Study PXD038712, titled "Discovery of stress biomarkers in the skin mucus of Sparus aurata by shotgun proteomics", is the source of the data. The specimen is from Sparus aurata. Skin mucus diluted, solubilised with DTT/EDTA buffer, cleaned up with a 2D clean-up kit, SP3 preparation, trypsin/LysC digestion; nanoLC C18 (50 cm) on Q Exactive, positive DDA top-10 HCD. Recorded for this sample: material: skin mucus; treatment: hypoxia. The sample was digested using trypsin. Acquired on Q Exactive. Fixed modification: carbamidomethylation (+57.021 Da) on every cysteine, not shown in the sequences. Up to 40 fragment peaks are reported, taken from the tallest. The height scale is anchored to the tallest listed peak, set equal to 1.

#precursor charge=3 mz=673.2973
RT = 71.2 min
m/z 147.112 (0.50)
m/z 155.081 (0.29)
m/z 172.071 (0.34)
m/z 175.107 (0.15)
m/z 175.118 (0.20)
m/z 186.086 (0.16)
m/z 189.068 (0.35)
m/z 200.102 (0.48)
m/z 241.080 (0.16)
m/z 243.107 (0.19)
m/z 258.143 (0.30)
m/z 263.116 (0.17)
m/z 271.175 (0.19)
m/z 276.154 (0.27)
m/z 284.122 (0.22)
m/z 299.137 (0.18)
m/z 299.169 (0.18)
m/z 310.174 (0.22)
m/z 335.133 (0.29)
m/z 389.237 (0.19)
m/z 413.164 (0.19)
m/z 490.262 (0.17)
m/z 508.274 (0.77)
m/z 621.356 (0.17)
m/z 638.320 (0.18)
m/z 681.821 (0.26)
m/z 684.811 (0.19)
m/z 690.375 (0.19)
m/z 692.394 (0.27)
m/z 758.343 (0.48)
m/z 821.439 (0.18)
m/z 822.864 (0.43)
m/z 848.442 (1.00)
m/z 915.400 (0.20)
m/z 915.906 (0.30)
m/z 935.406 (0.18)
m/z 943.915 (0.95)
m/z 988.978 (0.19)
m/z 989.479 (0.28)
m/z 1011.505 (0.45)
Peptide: MGGQEFCDRYQEQLEK [very high]
Chemical formula: C84H128N24O30S2
Theoretical neutral mass: 2016.8670 Da
Precursor error: +1.5 ppm
Intensity explained: 38%
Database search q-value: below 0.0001
Protein's organism: Sparus aurata
Precursor neutral mass: 2016.870 Da
Order not shown by the fragments: G3-Q4, C7-Q13
Identified fragments:
943.92: y15++
147.11: y1+
758.34: y11++
822.86: y12++
189.07: b2+
915.91: y14++ M+1
258.14: y2-H2O+
276.15: y2+
915.40: y14++
389.24: y3+
684.81: y10++
243.11: int GGQ
935.41: y15-NH3++
Likely also present: GAAVAGTGAPGEEEEALPTYK (3+), giving b3+ 200.10, b4+ 299.17, y2+ 310.17, y4+ 508.27, y5+ 621.36, y6+ 692.39, y7+ 821.44